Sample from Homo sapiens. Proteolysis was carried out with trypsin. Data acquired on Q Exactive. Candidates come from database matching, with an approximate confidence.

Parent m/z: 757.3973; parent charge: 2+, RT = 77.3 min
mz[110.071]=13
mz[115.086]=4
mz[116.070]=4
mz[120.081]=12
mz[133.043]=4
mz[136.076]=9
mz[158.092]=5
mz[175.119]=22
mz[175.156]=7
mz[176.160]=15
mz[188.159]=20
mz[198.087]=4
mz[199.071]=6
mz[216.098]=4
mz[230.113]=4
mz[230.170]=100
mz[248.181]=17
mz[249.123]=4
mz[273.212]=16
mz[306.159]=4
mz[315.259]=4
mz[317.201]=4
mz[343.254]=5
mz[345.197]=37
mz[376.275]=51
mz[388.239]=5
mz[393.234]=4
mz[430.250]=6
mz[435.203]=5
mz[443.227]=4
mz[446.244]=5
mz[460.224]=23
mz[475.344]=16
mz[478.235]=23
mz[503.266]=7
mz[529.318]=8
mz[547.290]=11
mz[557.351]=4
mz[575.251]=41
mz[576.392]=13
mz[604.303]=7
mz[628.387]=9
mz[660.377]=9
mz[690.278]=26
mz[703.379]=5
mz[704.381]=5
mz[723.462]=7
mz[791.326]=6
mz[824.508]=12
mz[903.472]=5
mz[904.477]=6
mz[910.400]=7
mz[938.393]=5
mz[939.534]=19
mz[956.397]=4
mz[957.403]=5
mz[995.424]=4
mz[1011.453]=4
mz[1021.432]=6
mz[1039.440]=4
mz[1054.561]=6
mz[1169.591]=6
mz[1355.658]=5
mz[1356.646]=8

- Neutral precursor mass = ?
  Neutral mass = 2 × (m/z − 1.00728) = 1512.780 Da.

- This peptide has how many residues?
  9 residues long.

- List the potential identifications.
  [+229.1629]-N[+0.9840]DN[+0.9840]DTFTVK[+229.1629] (prob. 90%)

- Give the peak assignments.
  376.275 y(1)+ +K[+229.1629]; 475.344 y(2)+ +V; 576.392 y(3)+ +T; 723.462 y(4)+ +F; 824.508 y(5)+ +T; 939.534 y(6)+ +D; 1054.561 y(7)+ +N[+0.9840]; 1169.591 y(8)+ +D; 345.197 b(1)+ +[+229.1629]-N[+0.9840]; 460.224 b(2)+ +D; 575.251 b(3)+ +N[+0.9840]; 690.278 b(4)+ +D; 791.326 b(5)+ +T; 938.393 b(6)+ +F; 1039.440 b(7)+ +T; 1021.432 b(7)-H2O+; 317.201 a(1)+; 910.400 a(6)+; 1011.453 a(7)+; 249.123 int TF; 120.081 immonium F; 230.170 whole tag

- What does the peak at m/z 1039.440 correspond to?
  The peak at m/z 1039.440 comes from b(7)+, that is, the first 7 residues (NDNDTFT), charge 1+.

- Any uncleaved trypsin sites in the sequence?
  Missed cleavages: none.